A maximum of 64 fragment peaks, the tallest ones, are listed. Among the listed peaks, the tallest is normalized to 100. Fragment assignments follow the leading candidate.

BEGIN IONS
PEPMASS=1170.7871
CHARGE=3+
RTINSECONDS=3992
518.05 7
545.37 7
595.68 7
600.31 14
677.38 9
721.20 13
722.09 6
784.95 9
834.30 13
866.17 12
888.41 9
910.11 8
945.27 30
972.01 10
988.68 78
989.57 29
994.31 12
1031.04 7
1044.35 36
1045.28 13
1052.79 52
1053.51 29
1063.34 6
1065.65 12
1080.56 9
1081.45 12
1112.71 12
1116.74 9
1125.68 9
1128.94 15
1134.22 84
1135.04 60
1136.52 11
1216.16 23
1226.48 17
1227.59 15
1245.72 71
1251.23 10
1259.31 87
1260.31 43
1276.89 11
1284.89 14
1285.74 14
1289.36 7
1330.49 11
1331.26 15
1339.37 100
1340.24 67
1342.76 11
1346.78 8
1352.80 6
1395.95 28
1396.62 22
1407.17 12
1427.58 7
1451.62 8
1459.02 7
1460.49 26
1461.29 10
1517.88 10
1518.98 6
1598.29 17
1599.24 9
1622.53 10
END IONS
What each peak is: y5 at 600.31 | y7 +C(+57.02)K at 888.41 | y10²⁺ +TAE at 595.68 | y11 +Y at 1352.80 | y13²⁺ +TD at 784.95 | y15²⁺ +C(+57.02)C(+57.02) at 945.27 | y16²⁺ +S at 988.68 | y17²⁺ +Q at 1052.79 | y18²⁺ +Y at 1134.22 | y20²⁺ +SY at 1259.31 | y21²⁺ +C(+57.02) at 1339.37 | y22²⁺ +L at 1395.95 | y23²⁺ +E at 1460.49 | y24²⁺ +D at 1517.88 | y25³⁺ +C(+57.02) at 1065.65 | b5 at 721.20 | b6 +L at 834.30 | b7 +C(+57.02) at 994.31 | b8 +S at 1081.45 | b12 at 1622.53 | b14²⁺ +C(+57.02)C(+57.02) at 972.01 | b8-H2O at 1063.34 | b9-H2O at 1226.48 | b5 isotope at 722.09 | b9-H2O isotope at 1227.59
Candidates:
  (+27.99)-C(+57.02)QC(+57.02)DELC(+57.02)SYYQSC(+57.02)C(+57.02)TDYTAEC(+57.02)KPQVTR, medium

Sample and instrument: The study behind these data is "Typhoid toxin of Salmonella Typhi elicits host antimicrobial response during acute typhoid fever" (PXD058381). The analysed material came from Homo sapiens. Conditions of this sample: material: blood plasma, immunodepleted of 14 abundant proteins. Proteolysis: trypsin. Run on LTQ Orbitrap Elite, fragmented with CID. Fragment tolerance: 0.5 m/z.